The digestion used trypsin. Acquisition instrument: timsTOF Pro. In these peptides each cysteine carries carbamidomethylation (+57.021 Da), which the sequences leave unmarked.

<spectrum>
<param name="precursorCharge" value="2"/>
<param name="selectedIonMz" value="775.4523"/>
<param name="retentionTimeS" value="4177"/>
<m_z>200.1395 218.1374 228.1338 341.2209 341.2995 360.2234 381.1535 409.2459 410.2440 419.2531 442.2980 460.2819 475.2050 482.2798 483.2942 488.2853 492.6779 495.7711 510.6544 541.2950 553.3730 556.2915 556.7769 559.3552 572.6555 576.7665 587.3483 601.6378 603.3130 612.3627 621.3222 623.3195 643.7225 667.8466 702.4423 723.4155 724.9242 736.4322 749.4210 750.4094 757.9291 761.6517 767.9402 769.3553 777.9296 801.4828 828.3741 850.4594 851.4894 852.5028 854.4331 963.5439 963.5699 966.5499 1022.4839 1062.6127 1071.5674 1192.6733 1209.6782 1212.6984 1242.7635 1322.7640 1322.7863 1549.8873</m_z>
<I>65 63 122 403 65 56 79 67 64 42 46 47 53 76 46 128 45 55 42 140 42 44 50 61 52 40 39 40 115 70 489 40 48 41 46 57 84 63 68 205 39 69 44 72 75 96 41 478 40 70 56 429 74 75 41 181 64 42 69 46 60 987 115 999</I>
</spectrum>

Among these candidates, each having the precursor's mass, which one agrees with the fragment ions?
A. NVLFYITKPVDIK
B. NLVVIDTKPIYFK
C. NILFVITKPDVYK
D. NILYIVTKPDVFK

Candidate C: NILFVITKPDVYK. Matches (b and y ions) = 2 for A, 3 for B, 14 for C and 4 for D.

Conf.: 0.99
Peaks accounted for: a2 at 200.1395, b2 at 228.1338, b3 at 341.2209, y3 at 409.2459, internal VITK at 442.2980, y8^2+ at 482.2798, b4 at 488.2853, a5 at 559.3552, b5 at 587.3483, y5-H2O at 603.3130, b11-NH3^2+ at 612.3627, y5 at 621.3222, y6 at 749.4210, b7 at 801.4828, y7 at 850.4594, y8 at 963.5439, y9 at 1062.6127, y10-NH3 at 1192.6733, y10 at 1209.6782, y11 at 1322.7640, precursor at 1549.8873